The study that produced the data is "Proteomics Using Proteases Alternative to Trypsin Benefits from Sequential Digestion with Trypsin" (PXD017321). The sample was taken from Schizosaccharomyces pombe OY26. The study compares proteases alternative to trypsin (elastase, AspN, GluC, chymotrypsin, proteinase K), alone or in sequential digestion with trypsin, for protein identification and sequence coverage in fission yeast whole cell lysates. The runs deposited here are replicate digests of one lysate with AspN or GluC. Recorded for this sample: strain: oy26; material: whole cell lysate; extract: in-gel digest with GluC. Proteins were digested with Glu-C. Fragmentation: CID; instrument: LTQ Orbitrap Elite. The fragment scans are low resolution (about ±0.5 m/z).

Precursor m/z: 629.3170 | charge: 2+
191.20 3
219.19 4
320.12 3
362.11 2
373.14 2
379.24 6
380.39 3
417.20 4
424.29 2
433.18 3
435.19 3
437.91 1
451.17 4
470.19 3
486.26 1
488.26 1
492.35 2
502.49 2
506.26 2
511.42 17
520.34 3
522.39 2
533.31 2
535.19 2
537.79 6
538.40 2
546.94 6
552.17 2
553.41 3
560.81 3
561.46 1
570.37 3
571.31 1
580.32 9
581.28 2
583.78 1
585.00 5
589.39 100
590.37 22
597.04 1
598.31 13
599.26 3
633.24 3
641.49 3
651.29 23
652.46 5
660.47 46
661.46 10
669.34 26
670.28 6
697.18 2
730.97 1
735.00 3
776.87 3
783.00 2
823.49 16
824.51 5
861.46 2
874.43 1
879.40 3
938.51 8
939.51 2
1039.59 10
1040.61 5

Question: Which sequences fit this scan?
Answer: AFTDYAPLGRF
Estimated probability: 99%

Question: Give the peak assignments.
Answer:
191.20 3 a2
219.19 4 b2
320.12 3 b3
362.11 2 ?
373.14 2 ?
379.24 6 y3
380.39 3 ?
417.20 4 b4-H2O
424.29 2 ?
433.18 3 ?
435.19 3 b4
437.91 1 ?
451.17 4 ?
470.19 3 ?
486.26 1 ?
488.26 1 ?
492.35 2 y4
502.49 2 ?
506.26 2 ?
511.42 17 y9-H2O++
520.34 3 y9++
522.39 2 ?
533.31 2 ?
535.19 2 ?
537.79 6 ?
538.40 2 ?
546.94 6 ?
552.17 2 ?
553.41 3 ?
560.81 3 ?
561.46 1 ?
570.37 3 a5
571.31 1 ?
580.32 9 b5-H2O
581.28 2 b5-H2O 13C
583.78 1 ?
585.00 5 ?
589.39 100 y5
590.37 22 y5 13C
597.04 1 ?
598.31 13 b5
599.26 3 b5 13C
633.24 3 ?
641.49 3 ?
651.29 23 b6-H2O
652.46 5 b6-H2O 13C
660.47 46 y6
661.46 10 y6 13C
669.34 26 b6
670.28 6 b6 13C
697.18 2 ?
730.97 1 ?
735.00 3 ?
776.87 3 ?
783.00 2 ?
823.49 16 y7
824.51 5 y7 13C
861.46 2 b8-H2O
874.43 1 ?
879.40 3 b8
938.51 8 y8
939.51 2 y8 13C
1039.59 10 y9
1040.61 5 y9 13C

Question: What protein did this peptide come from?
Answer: Elongation factor 1-alpha-A (tef101, P0CT53), residues 412 to 422 (shared; other genes: 1).

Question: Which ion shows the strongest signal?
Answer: The signal at m/z 589.39 corresponds to y5, namely the last 5 residues (PLGRF), charge 1+.

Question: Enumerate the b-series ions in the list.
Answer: b2, b3, b4, b5, b6 and b8.